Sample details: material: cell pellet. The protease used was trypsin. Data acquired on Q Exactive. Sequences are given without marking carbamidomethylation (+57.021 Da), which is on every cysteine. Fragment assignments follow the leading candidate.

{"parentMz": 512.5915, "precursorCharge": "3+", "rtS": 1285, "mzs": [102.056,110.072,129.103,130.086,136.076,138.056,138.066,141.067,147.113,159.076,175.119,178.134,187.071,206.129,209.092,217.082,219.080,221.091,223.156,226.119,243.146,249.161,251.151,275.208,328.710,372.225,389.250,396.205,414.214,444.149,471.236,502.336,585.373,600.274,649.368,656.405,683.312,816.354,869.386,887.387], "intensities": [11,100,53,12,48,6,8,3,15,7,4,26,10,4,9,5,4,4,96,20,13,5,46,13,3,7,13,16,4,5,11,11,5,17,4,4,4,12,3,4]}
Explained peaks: 147.11: y_1 +K | 275.21: y_2 +K | 389.25: y_3 +N | 502.34: y_4 +I | 649.37: y_5 +M[Oxidation] | 251.15: b_2 +HI | 414.21: b_3 +Y | 471.24: b_4 +G | 600.27: b_5 +E | 816.35: b_7 +TD | 887.39: b_8 +A | 129.10: y_1-18 | 130.09: y_1-17 | 372.23: y_3-17 | 585.37: y_5-64 | 656.41: y_6-64 | 396.21: b_3-18 | 683.31: b_6-18 | 869.39: b_8-18 | 223.16: a_2 | 159.08: internal GE-28 | 187.07: internal GE | 217.08: internal TD | 219.08: internal AM[Oxidation] | 221.09: internal YG | 243.15: internal NK | 102.06: imm(E) | 110.07: imm(H) | 136.08: imm(Y)
Call: HIYGETDAM[Oxidation]INKK
Est. probability: 0.99
Modified residues: oxidation on M9; Formula: C66H106N18O22S; Calculated mass: 1534.7450 Da; Error: +5.0 ppm; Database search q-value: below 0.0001; Protein match: Triosephosphate isomerase (tpiA, A0AA87TG34); Location: 99-111; Observed mass: 1534.753 Da